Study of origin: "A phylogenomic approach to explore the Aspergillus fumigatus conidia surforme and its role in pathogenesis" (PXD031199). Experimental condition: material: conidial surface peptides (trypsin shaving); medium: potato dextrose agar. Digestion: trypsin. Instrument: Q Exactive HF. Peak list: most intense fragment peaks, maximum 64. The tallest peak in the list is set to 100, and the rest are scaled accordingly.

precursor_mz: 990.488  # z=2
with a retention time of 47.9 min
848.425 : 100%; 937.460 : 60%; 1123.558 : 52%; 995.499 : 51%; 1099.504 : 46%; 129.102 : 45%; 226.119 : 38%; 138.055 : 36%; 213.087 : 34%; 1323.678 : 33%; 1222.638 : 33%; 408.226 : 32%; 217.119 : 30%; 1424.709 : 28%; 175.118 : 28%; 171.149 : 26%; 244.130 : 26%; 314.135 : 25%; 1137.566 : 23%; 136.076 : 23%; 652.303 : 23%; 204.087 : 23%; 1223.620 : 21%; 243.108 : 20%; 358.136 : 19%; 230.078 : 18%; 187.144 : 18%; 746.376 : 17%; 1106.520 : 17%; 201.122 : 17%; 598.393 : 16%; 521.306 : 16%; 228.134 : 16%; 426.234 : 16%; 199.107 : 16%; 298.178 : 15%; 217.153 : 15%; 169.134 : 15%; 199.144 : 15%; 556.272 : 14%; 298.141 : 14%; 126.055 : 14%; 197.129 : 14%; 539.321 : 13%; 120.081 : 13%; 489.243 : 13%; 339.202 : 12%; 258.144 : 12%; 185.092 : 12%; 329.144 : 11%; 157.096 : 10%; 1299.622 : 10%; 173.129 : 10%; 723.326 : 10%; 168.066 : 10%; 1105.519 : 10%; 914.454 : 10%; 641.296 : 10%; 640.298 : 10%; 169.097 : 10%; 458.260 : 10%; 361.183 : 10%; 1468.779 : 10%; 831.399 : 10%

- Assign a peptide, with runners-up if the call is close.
  VVDNQTTVQFPVYQGER [90%]

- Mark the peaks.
  120.081 [imm(F)], 136.076 [imm(Y)], 171.149 [a(2)], 175.118 [y(1)], 199.144 [b(2)], 329.144 [internal VDN], 358.136 [internal DNQ], 361.183 [y(3)], 489.243 [y(4)], 556.272 [b(5)], 640.298 [b(6)-17], 652.303 [y(5)], 831.399 [y(7)-17], 848.425 [y(7)], 995.499 [y(8)], 1106.520 [y(9)-17], 1123.558 [y(9)], 1222.638 [y(10)], 1323.678 [y(11)], 1424.709 [y(12)]

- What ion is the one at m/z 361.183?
  m/z 361.183 is y(3): the last 3 residues (GER), charge 1+.

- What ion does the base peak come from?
  m/z 848.425 is labelled y(7), which refers to the last 7 residues (PVYQGER), charge 1+.